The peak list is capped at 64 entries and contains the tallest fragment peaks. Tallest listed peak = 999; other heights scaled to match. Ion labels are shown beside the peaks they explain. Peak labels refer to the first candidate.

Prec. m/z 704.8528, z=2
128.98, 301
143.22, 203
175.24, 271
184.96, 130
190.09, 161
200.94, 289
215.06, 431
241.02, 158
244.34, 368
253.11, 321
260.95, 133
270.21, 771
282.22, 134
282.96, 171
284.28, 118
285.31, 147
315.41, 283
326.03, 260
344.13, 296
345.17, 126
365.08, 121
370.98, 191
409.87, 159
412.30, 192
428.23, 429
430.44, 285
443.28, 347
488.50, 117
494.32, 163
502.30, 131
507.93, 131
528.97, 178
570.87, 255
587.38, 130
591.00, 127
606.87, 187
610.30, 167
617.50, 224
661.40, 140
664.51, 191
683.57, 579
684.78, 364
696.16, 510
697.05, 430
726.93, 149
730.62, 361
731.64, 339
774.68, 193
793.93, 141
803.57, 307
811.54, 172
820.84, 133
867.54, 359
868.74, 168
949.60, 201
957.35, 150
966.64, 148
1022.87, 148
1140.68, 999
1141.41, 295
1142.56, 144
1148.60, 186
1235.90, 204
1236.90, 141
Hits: none found

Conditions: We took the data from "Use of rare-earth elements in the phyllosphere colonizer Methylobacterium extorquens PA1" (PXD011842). Species of origin: Methylorubrum extorquens PA1. Digestion protease: trypsin. These are HCD spectra acquired on Orbitrap Fusion. Low-resolution MS/MS; allow 0.5 m/z on fragment masses.